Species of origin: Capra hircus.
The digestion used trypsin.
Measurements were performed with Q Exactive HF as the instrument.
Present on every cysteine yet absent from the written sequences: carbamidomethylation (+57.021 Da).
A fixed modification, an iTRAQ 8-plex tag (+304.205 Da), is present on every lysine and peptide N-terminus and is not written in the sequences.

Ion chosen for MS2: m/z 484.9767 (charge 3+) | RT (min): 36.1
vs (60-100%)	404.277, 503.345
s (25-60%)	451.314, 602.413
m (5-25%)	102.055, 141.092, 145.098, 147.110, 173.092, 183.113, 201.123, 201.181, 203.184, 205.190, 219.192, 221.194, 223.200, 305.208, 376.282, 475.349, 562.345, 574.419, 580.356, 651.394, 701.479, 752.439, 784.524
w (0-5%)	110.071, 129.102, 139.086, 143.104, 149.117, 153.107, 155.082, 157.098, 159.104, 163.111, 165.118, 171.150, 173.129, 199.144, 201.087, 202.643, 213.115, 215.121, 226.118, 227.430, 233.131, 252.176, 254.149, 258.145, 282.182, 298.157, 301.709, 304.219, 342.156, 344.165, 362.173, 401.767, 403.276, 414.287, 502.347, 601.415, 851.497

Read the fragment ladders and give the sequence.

Neutral mass 1451.908 Da (precursor m/z 484.9767, 3+).

y series, read from the C-terminus, starting from water plus a proton (19.018):
y1 451.314: +432.296 = K(+304.21)
y2 580.356: +129.042 = E
y3 651.394: +71.038 = A
y4 752.439: +101.045 = T
The last y ion falls 700.48 short of MH+, which corresponds to a stretch that the mass alone does not identify

The b series goes from the N-terminus, and its starting value is a proton (1.007):
b1 404.277: +403.270 = V with the terminal +304.21
b2 503.345: +99.068 = V
b3 602.413: +99.068 = V
b4 701.479: +99.066 = V

The matched sequence, VVVVTAEK, has a theoretical mass of 1451.917 Da.

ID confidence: 0.99
Interpreted peaks: Imm-E (102.06); VV-CO internal (171.15); TA internal (173.09); VT-CO internal (173.13); VT-H2O internal (183.11); VV internal (199.14); AE internal (201.09); VT internal (201.12); cleaved tag (305.21); a1 (376.28); b1 (404.28); y1 (451.31); a2 (475.35); b2 (503.35); y2-H2O (562.35); a3 (574.42); y2 (580.36); b3 (602.41); y3 (651.39); b4 (701.48); y4 (752.44); b5-H2O (784.52)